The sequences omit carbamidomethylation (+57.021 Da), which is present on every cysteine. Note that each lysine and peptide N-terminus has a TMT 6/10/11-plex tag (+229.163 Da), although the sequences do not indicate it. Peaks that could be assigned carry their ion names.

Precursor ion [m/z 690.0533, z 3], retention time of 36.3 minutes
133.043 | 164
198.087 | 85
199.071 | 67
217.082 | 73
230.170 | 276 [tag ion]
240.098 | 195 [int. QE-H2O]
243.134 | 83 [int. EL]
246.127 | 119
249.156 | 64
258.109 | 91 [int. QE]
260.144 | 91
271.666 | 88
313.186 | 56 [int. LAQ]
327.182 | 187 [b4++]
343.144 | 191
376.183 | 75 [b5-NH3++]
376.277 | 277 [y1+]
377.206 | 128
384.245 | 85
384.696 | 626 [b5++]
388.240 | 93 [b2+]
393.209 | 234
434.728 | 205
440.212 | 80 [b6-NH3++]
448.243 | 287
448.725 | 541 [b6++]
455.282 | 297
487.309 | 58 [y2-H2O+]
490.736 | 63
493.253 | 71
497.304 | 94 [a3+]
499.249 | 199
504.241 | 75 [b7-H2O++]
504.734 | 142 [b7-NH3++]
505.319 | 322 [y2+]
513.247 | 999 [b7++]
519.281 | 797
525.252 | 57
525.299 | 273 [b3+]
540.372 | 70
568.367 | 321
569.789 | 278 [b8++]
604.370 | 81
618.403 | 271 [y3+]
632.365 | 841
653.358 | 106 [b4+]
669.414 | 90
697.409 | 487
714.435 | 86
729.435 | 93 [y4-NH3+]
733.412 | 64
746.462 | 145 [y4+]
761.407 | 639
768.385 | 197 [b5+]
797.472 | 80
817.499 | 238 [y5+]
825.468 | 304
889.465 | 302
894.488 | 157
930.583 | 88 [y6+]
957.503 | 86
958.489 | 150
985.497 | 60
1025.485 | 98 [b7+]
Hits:
1) ASHQDQELLAQLEK	0.99
Modified residues: only the fixed ones
Formula: C84[13C]8H152N22[15N]2O29
Mass error: +0.7 ppm
Share of listed intensity explained: 46%
Bonds covered: 12 of 13
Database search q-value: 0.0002
Neutral mass: 2067.138 Da
Residues whose order the peaks leave open: A1-S2

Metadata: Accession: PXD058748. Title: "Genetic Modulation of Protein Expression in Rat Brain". Sample: Rattus norvegicus. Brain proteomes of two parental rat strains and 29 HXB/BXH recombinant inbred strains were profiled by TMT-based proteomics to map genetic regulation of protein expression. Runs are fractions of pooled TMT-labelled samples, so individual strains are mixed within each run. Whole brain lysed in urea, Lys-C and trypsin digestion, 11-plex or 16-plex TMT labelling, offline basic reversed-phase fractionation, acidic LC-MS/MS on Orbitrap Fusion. Recorded for this sample: material: whole brain. Protein cleavage by trypsin. The instrument in this experiment was Orbitrap Fusion; ions were fragmented by HCD.